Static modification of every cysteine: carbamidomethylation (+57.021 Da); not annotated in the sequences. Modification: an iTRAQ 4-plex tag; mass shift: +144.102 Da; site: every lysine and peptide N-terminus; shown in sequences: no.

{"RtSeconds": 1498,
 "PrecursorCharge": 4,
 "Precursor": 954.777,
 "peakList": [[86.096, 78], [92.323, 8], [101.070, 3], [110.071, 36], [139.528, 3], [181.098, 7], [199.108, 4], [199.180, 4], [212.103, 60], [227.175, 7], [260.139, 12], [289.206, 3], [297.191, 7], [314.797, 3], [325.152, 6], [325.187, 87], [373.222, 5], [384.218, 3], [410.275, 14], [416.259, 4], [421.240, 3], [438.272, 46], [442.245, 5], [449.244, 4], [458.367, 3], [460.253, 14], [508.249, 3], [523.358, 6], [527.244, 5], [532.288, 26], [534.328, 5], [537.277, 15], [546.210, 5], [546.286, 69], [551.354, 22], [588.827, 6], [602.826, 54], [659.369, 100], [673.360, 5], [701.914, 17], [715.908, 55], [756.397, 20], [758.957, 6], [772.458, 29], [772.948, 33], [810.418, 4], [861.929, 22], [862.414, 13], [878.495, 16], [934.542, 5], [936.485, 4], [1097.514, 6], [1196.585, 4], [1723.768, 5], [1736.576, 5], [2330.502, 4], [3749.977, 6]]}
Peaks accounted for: 416.259 y4 | 673.360 y6 | 810.418 y7 | 1097.514 y10 | 1196.585 y11 | 861.929 y16++ | 260.139 b1 | 373.222 b2 | 460.253 b3 | 756.397 b6 | 546.286 b9++ | 602.826 b10++ | 659.369 b11++ | 715.908 b12++ | 772.458 b13++ | 934.542 b16++ | 442.245 b3-H2O | 936.485 b8-H2O | 537.277 b9-H2O++ | 181.098 int. PT-H2O | 199.108 int. PT | 199.180 int. IL-CO | 212.103 int. PN | 227.175 int. IL | 325.187 int. IPN | 438.272 int. IIPN | 527.244 int. PTVND | 551.354 int. PNILI | 86.096 imm(L/I) | 101.070 imm(Q) | 110.071 imm(H)
Best match: DISPQAPTHILIIPNILIPTVNDVSAEHEQALGR
Assignment confidence: 0.90
Formula: C167[13C]3H279N46[15N]O52 | Monoisotopic mass: 3815.0703 Da | Explained intensity: 79% | Observed mass: 3815.079 Da | Order taken from the database: P4-A6, P7-H9, P14-I16, P19-D23, S25-E27, E29-Q30, A31-R34

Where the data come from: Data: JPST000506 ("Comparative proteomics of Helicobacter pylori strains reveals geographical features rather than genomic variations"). Recorded for this sample: organism: Helicobacter pylori. Enzyme used for proteolysis: trypsin.